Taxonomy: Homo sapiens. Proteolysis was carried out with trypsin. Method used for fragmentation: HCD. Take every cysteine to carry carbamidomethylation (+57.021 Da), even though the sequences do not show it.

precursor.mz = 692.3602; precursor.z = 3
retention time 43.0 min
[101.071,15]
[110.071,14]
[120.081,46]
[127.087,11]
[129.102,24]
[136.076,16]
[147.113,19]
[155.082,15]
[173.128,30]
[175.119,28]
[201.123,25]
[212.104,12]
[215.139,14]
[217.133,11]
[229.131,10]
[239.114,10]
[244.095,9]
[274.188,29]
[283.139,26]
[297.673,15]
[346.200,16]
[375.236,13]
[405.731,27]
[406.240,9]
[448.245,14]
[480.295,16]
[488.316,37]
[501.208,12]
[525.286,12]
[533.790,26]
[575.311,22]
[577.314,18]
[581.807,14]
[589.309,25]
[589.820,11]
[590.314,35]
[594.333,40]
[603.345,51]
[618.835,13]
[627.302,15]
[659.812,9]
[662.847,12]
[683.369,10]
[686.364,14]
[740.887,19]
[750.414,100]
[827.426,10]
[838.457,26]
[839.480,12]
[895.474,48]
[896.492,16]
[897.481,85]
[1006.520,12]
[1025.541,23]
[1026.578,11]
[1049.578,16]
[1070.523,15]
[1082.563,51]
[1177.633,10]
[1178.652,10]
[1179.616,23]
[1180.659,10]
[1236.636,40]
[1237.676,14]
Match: KITHNPFGPGQFFDLSIR with an M+1 precursor
Confidence: fairly high
PTMs: none
Intensity explained: 72%
Organism: Homo sapiens
Observed mass: 2074.059 Da (M+1 peak)
Order not shown by the fragments: K1-H4, S16-I17
Assignments:
- Imm-Q, 101.071
- Imm-H, 110.071
- Imm-F, 120.081
- GP-CO internal, 127.087
- GP internal, 155.082
- LS-CO internal, 173.128
- y1, 175.119
- LS internal, 201.123
- NP internal, 212.104
- IT internal, 215.139
- TH internal, 239.114
- PGQ internal, 283.139
- b5(2+), 297.673
- b6(2+), 346.200
- y3, 375.236
- b8(2+), 448.245
- b4, 480.295
- y4, 488.316
- b10(2+), 525.286
- b5-NH3, 577.314
- y10-NH3(2+), 581.807
- b11(2+), 589.309
- y10(2+), 590.314
- b5, 594.333
- y5, 603.345
- b12(2+), 662.847
- precursor-NH3(3+), 686.364
- y13(2+), 740.887
- y6, 750.414
- b7, 838.457
- b8, 895.474
- y7, 897.481
- y8, 1025.541
- y9, 1082.563
- b11, 1177.633
- y10, 1179.616
- y11, 1236.636